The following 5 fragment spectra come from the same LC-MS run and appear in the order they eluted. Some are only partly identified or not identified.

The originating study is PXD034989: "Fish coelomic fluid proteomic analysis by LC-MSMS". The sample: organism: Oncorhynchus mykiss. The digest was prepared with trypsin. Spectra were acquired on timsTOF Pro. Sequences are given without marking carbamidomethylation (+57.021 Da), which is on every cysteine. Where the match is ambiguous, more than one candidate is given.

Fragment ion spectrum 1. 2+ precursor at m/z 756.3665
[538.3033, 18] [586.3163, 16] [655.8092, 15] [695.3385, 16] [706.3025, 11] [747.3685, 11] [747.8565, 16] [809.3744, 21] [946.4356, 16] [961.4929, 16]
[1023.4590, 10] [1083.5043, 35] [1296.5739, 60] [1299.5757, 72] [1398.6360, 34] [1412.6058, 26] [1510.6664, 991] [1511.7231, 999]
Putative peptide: IVSEHHNIYEDR 0.90
Modified residues: none
Chemical formula: C65H98N20O22
Intensity explained: 51%
Precursor neutral mass: 1510.718 Da
Annotated peaks: {"y(5)": 695.3385, "precursor-H2O^2": 747.3685, "precursor-NH3^2": 747.8565, "y(6)": 809.3744, "y(7)": 946.4356, "y(8)": 1083.5043, "y(10)": 1299.5757, "y(11)": 1398.6360, "precursor": 1511.7231}

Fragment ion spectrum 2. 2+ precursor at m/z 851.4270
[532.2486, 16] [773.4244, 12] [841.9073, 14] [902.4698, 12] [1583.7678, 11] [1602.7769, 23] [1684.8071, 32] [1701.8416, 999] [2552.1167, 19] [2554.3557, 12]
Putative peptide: VSENQLEELKNNER 0.90
Modified residues: none
Chemical formula: C69H116N22O28
Intensity explained: 92%
Precursor neutral mass: 1700.839 Da
Annotated peaks: {"y(4)": 532.2486, "y(6)": 773.4244, "y(7)": 902.4698, "y(13)": 1602.7769, "precursor": 1701.8416}

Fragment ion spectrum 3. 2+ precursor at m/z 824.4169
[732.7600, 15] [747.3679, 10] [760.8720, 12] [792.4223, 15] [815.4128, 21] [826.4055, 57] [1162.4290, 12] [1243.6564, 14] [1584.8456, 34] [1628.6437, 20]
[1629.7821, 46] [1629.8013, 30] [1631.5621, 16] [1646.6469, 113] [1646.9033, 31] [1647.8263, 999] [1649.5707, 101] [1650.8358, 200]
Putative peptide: KM[+15.9949]EAIEALGEGDLQK 0.60; or something unlisted 0.40
Precursor neutral mass: 1646.819 Da
Annotated peaks: {"precursor-CH4SO^2": 792.4223, "precursor-H2O^2": 815.4128, "y(12)": 1243.6564, "precursor": 1647.8263}

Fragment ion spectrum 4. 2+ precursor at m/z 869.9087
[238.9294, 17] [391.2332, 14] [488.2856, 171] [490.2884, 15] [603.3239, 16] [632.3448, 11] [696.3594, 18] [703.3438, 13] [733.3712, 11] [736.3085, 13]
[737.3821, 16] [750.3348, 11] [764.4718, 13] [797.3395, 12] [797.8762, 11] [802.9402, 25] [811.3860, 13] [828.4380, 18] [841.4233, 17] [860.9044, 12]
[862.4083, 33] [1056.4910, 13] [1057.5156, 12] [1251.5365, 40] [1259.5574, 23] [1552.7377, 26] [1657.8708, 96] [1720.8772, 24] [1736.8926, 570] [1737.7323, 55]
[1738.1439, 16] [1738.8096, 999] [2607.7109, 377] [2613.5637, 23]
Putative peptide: GEFYSVQSHTDPPFK 0.90
Modified residues: none
Chemical formula: C80H111N19O25
Intensity explained: 48%
Precursor neutral mass: 1737.803 Da
Annotated peaks: {"y(3)": 391.2332, "y(4)": 488.2856, "y(5)": 603.3239, "y(12)^2": 703.3438, "y(7)": 841.4233, "precursor-H2O^2": 860.9044, "y(9)": 1056.4910, "b(11)": 1251.5365, "y(13)": 1552.7377, "precursor": 1738.8096}

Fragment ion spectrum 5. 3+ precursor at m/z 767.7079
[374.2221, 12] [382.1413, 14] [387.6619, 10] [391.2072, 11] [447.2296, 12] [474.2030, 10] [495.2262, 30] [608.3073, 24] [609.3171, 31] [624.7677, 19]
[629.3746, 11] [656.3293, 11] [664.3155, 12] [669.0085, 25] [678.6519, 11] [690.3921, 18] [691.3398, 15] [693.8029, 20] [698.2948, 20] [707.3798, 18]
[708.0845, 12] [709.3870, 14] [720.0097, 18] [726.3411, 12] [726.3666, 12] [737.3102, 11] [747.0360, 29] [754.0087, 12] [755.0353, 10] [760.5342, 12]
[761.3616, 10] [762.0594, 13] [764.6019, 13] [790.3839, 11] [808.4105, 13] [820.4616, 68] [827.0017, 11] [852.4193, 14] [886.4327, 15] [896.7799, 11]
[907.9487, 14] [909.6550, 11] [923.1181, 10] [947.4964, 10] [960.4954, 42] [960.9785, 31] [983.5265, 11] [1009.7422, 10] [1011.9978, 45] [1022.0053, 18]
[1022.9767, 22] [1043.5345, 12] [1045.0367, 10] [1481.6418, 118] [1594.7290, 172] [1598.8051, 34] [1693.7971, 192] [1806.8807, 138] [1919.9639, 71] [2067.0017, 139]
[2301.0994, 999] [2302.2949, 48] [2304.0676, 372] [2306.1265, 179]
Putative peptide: AYM[+15.9949]LLVLPHEGSSLHDMESR 0.90
Modified residues: oxidation on M3
Chemical formula: C99H157N27O32S2
Intensity explained: 59%
Precursor neutral mass: 2300.102 Da
Annotated peaks: {"b(3)": 382.1413, "y(6)^2": 387.6619, "b(4)": 495.2262, "b(5)": 608.3073, "b(6)": 707.3798, "b(7)": 820.4616, "y(13)": 1481.6418, "y(14)": 1594.7290, "y(15)": 1693.7971, "y(16)": 1806.8807, "y(17)": 1919.9639, "y(18)": 2067.0017, "precursor": 2301.0994}